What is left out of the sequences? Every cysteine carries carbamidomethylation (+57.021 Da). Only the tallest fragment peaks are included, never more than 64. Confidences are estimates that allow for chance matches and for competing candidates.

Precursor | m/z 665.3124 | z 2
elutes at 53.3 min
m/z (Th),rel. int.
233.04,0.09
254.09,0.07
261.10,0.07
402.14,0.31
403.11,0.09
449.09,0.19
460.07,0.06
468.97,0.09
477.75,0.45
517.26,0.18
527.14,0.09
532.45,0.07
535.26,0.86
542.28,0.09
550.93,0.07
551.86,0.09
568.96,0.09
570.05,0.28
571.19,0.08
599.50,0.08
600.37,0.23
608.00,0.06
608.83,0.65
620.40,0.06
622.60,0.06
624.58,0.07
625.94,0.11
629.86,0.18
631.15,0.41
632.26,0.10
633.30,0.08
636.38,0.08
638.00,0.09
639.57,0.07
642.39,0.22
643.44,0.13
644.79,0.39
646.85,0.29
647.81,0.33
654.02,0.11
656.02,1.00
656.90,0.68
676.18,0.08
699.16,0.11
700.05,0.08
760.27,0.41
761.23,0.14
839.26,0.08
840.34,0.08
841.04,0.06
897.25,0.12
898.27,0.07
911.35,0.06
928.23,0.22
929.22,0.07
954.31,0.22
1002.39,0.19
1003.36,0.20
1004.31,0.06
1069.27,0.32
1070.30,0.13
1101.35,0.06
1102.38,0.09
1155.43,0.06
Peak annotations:
656.02: p-H2O^2
535.26: y9^2
608.83: y10^2
477.75: y8^2
631.15: y5
760.27: y6
1069.27: y9
402.14: y3
570.05: b5
928.23: b8
954.31: y8
449.09: y7^2
517.26: y4
761.23: y6 13C
1070.30: y9 13C
897.25: y7
699.16: b6
632.26: y5 13C
233.04: a2
403.11: y3 13C
571.19: b5 13C
261.10: b2
929.22: b8 13C
898.27: y7 13C
1155.43: b10
911.35: b8-NH3
First choice: IFDGHENDNIR
Conf.: almost certain
Modifications: none
Elemental formula: C56H84N18O20
Share of listed intensity explained: 57%
Cleavages seen: 9 of 10
Observed mass: 1328.610 Da
Peptide ends: one end was not made by the enzyme

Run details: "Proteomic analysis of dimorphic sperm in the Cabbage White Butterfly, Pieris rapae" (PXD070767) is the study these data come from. Sampled organism(s): Pieris rapae rapae. The study characterizes the sperm proteome of the Cabbage White butterfly, comparing fertilizing eupyrene sperm with anucleate apyrene sperm. Sperm morphs were separated by panning from wild-caught adult males, pooled three males per biological replicate (six per morph), and analyzed label-free with technical replicates. Conditions of this sample: health: wild-caught adult male. Digestion enzyme: trypsin. The peptide ions were fragmented by CID; the mass spectrometer was Orbitrap Fusion Lumos. Fragment m/z values are accurate only to about 0.5.